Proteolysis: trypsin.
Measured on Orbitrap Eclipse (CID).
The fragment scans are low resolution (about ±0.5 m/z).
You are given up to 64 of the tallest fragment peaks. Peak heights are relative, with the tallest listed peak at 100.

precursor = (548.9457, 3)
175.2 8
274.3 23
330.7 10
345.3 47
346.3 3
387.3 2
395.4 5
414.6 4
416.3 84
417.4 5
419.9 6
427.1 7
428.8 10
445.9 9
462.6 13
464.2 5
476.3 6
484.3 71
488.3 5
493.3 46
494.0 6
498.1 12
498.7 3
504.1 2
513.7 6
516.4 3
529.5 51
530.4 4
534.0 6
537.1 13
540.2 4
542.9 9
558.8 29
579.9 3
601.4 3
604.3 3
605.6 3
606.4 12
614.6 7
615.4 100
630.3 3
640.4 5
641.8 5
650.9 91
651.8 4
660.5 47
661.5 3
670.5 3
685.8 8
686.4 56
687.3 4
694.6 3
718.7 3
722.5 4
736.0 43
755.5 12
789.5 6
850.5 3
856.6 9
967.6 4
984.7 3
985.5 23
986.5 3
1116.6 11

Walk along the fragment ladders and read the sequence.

For the precursor at m/z 548.9457 in charge state 3+, the neutral mass is 1643.815 Da.

y ladder from the C-terminus, baseline water + proton = 19.018:
y1 175.2: +156.2 = R
y2 274.3: +99.1 = V
y3 345.3: +71.0 = A
y4 416.3: +71.0 = A
y5 529.5: +113.2 = L/I
y6 660.5: +131.0 = M
y7 789.5: +129.0 = E
From the final y ion to the whole peptide (MH+): 855.3 = a gap, left open

b-ion ladder, read starting at the N-terminus, from a single proton (1.007):
b? 640.4: +639.4 = a gap, left open
b? 755.5: +115.1 = D
b? 856.6: +101.1 = T
b? 985.5: +128.9 = E
b? 1116.6: +131.1 = M

That gives [639.4 Da]DTEMLAAVR; these steps do not settle the rest. Any L could be I.

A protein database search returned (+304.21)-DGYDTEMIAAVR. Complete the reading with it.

(+304.21)-DGY weighs 639.319, for the gap of 639.4.
Total: 1643.815 Da calculated, 1643.815 Da from the precursor.

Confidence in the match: high
Assignments:
  175.2 y1
  274.3 y2
  330.7 y6++
  345.3 y3
  395.4 y7++
  416.3 y4
  417.4 y4 iso1
  428.8 b5++
  445.9 y8++
  484.3 b6-H2O++
  493.3 b6++
  529.5 y5
  530.4 y5 iso1
  542.9 precursor-H2O+++
  558.8 b7++
  606.4 b8-H2O++
  615.4 b8++
  640.4 b3
  650.9 b9++
  660.5 y6
  661.5 y6 iso1
  686.4 b10++
  736.0 b11++
  755.5 b4
  789.5 y7
  856.6 b5
  985.5 b6
  986.5 b6 iso1
  1116.6 b7